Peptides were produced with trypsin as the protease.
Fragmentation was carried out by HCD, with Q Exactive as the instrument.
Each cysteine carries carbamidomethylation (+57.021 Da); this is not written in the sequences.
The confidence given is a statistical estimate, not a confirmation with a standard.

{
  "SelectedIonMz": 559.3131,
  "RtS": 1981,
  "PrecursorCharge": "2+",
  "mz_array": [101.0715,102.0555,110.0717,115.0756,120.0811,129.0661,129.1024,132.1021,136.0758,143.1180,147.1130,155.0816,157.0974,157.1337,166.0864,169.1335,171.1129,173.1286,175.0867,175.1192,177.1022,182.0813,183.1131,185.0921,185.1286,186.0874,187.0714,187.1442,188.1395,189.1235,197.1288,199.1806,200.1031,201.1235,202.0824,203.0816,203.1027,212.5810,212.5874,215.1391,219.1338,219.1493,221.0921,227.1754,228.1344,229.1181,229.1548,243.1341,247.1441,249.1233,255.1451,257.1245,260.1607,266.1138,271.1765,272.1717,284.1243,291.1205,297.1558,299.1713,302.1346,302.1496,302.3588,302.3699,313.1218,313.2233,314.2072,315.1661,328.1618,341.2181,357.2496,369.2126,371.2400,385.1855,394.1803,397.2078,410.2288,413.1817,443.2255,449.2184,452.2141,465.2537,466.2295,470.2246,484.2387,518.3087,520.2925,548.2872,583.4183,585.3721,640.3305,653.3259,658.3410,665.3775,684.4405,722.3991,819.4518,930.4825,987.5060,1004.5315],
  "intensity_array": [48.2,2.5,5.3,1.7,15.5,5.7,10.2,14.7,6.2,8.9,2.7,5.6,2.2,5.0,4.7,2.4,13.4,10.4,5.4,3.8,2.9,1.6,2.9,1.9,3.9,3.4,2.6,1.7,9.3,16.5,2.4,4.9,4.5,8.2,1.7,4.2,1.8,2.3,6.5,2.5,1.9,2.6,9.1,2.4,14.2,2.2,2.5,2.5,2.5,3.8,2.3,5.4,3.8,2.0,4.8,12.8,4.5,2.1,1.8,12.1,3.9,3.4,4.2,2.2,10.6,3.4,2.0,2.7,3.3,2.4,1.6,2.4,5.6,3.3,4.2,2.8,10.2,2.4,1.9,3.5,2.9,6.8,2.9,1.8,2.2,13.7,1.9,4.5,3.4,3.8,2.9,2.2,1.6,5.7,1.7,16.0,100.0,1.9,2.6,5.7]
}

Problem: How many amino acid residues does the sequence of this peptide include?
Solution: It has 10 residues.

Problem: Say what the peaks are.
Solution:
y7	819.4518
Q immonium	101.0715
y6	722.3991
F immonium	120.0811
y4	518.3087
b2	171.1129
y2	272.1717
b3	299.1713
y7(2+)	410.2288
a2	143.1180
y9	1004.5315
y5	665.3775
y3	371.2400
a3	271.1765
PGFFV internal	548.2872
y1	175.1192
PGFF internal	449.2184
PGF internal	302.1496
y9-NH3	987.5060
y2-NH3	255.1451
y8-NH3	930.4825

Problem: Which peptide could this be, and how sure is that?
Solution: LGQPGFFVPR, probability 99%